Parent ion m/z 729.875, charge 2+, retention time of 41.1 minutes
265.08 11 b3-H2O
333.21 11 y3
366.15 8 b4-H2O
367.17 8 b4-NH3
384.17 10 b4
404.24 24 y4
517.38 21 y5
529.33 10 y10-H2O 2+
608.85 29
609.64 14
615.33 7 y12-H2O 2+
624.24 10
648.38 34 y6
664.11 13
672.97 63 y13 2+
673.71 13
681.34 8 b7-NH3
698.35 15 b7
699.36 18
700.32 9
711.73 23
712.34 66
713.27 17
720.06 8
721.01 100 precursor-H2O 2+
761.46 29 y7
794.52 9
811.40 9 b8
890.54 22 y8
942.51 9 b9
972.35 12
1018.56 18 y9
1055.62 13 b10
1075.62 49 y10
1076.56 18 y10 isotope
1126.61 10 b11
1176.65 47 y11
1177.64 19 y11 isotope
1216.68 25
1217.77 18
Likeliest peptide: NPATGQEIMIAASR (99%)
Modifications: none | Share of listed intensity explained: 67% | Backbone bonds with an ion: 10 of 13 | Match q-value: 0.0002 | Source protein: DNA-binding protein HU (BAE27_06535, A0A1E7YVE8) | Residues: 62-75

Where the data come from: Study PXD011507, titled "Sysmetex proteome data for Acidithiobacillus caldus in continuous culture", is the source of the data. Derived from Acidithiobacillus caldus. The sample: strain: DSM 8584; genome: GCF_000175575.2; setting: axenic continuous culture, 38 °C; medium: Mackintosh basal salt medium with 5 mM potassium tetrathionate, pH 2.0. Digestion: trypsin. These are CID spectra acquired on LTQ Orbitrap Elite. MS2 resolution: low (0.5 m/z tolerance).